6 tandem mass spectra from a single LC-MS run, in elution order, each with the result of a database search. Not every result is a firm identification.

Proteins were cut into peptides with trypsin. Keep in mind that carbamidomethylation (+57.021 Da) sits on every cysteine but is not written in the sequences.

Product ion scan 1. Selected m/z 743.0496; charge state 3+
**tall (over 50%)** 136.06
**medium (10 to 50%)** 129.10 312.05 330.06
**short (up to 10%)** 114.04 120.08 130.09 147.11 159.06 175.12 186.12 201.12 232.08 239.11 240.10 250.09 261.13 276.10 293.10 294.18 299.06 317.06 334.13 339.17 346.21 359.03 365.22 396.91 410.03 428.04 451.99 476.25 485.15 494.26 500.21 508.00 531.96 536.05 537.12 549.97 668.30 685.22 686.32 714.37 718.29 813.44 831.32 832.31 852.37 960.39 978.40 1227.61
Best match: QQVM(ox)QIAGKPSTEVTMVHAR (tentative, 60%)
Annotation:
175.12,y1
239.11,b2-H2O
240.10,b2-NH3
339.17,b3-NH3
714.37,y6
813.44,y7
1227.61,y11

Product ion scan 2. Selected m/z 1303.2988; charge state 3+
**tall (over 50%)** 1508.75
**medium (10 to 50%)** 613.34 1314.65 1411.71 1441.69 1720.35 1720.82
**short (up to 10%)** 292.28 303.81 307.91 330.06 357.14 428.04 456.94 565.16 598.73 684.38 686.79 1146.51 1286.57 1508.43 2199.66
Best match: GSDPIPGAEQYGRPQASAQPQYTPPPQQNYAPQAAAR (tentative, 60%)
Annotation:
357.14,b4
613.34,y6
684.38,y7
1314.65,y12
1411.71,y13
1508.75,y14

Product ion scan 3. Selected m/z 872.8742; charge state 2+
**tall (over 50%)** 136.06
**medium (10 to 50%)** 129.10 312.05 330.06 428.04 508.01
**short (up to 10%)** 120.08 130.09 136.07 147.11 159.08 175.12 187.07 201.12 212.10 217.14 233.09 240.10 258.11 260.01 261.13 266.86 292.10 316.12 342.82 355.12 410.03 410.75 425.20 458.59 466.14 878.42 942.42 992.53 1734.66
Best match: DAEQDMIIQEM(ox)YDK (good, 85%)
Formula: C72H113N17O29S2; Backbone bonds with an ion: 5 of 13; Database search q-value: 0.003
Annotation:
129.10,y1-H2O
130.09,y1-NH3
147.11,y1
159.08,a2
187.07,b2
316.12,b3
425.20,y3
878.42,y7-CH4SO
942.42,y7

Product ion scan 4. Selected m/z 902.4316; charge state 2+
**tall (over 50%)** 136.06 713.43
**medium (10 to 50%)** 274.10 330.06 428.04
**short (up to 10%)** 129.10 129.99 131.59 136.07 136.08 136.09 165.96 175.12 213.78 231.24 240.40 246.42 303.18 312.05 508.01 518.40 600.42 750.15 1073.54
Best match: SADASLADMNDPSLIGAR (good, 90%)
Formula: C73H122N22O29S; Backbone bonds with an ion: 5 of 17; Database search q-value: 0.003
Annotation:
175.12,y1
274.10,b3
303.18,y3
713.43,y7
1073.54,y10

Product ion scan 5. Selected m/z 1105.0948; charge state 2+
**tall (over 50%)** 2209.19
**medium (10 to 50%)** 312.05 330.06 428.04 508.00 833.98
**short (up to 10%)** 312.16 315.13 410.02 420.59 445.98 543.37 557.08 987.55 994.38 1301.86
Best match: ANEIDVPAALIDSEIDVLRR (tentative, 60%)
Annotation:
315.13,b3
543.37,y4
833.98,y15^2
987.55,y8
2209.19,precursor

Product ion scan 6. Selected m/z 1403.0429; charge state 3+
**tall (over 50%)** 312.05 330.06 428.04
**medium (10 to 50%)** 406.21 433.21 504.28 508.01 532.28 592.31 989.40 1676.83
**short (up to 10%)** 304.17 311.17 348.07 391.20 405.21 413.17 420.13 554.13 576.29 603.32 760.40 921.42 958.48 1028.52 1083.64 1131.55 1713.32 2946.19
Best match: FGVEVIADTNVPLDPNVHQAIAMVESEDVAAGNVLSVMQK (tentative, 60%)
Annotation:
304.17,b3
311.17,internal NVP
406.21,y3
433.21,b4
504.28,a5
532.28,b5
576.29,internal PNVHQ
592.31,y5
1028.52,b10-H2O
1676.83,y16